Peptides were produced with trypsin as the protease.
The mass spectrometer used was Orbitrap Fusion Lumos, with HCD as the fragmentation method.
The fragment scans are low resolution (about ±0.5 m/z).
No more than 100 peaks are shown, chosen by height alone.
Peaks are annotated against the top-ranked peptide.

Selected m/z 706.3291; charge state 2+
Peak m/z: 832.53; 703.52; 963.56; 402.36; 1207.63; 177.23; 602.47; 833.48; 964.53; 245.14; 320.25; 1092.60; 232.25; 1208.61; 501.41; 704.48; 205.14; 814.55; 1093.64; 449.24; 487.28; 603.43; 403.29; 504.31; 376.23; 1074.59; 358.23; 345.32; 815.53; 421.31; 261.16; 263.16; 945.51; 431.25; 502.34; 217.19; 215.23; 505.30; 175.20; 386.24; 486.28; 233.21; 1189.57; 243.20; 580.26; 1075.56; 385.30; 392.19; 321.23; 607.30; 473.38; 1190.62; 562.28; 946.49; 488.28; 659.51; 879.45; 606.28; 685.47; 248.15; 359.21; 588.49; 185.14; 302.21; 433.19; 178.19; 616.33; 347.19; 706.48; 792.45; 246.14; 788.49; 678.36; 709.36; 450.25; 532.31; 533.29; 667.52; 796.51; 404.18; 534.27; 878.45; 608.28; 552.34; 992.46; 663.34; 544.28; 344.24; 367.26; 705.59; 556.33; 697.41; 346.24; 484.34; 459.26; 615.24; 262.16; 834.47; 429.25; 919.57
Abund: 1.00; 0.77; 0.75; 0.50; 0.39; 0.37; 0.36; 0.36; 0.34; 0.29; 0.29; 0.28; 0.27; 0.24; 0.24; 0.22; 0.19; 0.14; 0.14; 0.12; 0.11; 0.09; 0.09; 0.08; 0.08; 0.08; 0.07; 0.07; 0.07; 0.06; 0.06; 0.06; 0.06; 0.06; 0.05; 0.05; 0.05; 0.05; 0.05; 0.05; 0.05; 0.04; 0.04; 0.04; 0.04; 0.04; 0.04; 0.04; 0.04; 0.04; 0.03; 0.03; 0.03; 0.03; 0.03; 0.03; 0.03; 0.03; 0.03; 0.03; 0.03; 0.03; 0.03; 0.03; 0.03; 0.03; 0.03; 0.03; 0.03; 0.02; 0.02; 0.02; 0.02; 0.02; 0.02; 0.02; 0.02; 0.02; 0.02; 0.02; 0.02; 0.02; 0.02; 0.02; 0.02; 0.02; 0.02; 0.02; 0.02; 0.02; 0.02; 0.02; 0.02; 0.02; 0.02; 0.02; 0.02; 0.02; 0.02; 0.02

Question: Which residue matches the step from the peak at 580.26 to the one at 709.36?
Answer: The gap amounts to 129.10; the matching residue is glutamate (E) at residue mass 129.04.

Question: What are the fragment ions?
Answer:
m/z 175.20: y1 +R
m/z 232.25: y2 +G
m/z 345.32: y3 +I
m/z 402.36: y4 +G
m/z 501.41: y5 +V
m/z 602.47: y6 +T
m/z 703.52: y7 +T
m/z 832.53: y8 +E
m/z 963.56: y9 +M
m/z 1092.60: y10 +E
m/z 1207.63: y11 +D
m/z 205.14: b2 +GF
m/z 320.25: b3 +D
m/z 449.24: b4 +E
m/z 580.26: b5 +M
m/z 709.36: b6 +E
m/z 215.23: y2-17
m/z 385.30: y4-17
m/z 484.34: y5-17
m/z 685.47: y7-18
m/z 814.55: y8-18
m/z 945.51: y9-18
m/z 1074.59: y10-18
m/z 1189.57: y11-18
m/z 302.21: b3-18
m/z 431.25: b4-18
m/z 562.28: b5-18
m/z 792.45: b7-18
m/z 992.46: b9-18
m/z 177.23: a2
m/z 421.31: a4
m/z 552.34: a5
m/z 403.29: y4 isotope
m/z 450.25: b4 isotope
m/z 502.34: y5 isotope
m/z 603.43: y6 isotope
m/z 704.48: y7 isotope
m/z 833.48: y8 isotope
m/z 964.53: y9 isotope
m/z 1093.64: y10 isotope
m/z 1208.61: y11 isotope

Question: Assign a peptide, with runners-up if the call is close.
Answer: GFDEMETTVGIGR (very strong, 99%)

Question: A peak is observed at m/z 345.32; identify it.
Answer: The signal at m/z 345.32 is annotated y3: the last 3 residues (IGR), charge 1+.

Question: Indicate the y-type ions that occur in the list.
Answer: y1, y2, y3, y4, y5, y6, y7, y8, y9, y10 and y11.